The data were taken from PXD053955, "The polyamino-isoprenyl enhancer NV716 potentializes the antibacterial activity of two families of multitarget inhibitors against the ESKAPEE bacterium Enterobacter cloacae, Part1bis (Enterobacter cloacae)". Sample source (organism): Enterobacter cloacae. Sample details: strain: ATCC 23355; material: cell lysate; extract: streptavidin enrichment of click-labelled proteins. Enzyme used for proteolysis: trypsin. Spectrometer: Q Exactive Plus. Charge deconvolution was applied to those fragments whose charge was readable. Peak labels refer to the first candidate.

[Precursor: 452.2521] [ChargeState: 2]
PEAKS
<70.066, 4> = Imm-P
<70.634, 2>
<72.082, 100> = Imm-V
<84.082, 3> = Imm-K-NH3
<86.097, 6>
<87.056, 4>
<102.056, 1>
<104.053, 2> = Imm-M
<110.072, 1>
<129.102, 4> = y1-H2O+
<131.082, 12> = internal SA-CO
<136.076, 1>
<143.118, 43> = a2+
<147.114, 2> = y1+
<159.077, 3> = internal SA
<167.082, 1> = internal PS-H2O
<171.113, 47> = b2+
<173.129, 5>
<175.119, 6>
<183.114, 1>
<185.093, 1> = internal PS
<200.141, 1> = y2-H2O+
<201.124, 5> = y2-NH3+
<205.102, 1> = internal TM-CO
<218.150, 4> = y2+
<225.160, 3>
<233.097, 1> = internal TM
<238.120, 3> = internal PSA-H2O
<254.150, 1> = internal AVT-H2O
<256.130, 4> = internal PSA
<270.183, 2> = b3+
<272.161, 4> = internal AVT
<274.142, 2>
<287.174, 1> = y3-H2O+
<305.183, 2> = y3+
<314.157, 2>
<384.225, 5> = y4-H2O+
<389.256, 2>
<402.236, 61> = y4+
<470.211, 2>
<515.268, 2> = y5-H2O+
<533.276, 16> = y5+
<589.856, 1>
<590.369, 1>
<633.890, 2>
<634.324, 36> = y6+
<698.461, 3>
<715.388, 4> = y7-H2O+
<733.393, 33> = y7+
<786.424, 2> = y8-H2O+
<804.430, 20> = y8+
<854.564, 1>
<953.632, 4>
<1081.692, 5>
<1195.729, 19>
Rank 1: VAVTMPSAK, probability 99%
Modified residues: none | Error: +0.1 ppm | Explained intensity: 85% | Cleavages seen: 8 of 8 | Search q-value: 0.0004 | From protein: Small ribosomal subunit protein uS8 (rpsH, A0A267W860) | Position in protein: 23-31 | Organism: Enterobacter cloacae | Observed mass: 902.490 Da | Residues the ladder does not order: none